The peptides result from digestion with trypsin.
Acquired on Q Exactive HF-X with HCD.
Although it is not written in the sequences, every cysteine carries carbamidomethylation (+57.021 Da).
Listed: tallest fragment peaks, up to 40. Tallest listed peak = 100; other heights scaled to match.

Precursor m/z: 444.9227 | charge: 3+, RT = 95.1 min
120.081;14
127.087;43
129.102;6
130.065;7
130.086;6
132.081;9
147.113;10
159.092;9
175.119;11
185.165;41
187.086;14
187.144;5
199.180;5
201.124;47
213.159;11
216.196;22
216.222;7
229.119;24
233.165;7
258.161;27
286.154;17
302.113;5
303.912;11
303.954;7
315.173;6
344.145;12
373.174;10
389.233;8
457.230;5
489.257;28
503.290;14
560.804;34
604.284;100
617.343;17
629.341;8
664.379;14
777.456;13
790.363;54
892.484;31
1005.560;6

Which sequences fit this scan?
VLDLDLFRVDK
Posterior probability: 99%

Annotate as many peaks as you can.
120.081 = Imm-F | 129.102 = y(1)-H2O | 130.086 = y(1)-NH3 | 147.113 = y(1) | 185.165 = a(2) | 213.159 = b(2) | 344.145 = internal DLD | 389.233 = y(6)²⁺ | 457.230 = internal LDLD | 503.290 = y(8)²⁺ | 560.804 = y(9)²⁺ | 617.343 = y(10)²⁺ | 664.379 = y(5) | 777.456 = y(6) | 892.484 = y(7) | 1005.560 = y(8)

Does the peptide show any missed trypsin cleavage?
n = 1; after R8.

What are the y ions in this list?
y1, y5, y6, y7, y8, y9 and y10.

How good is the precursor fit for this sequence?
m/z (calc) = 444.9222; error = +1.0 ppm.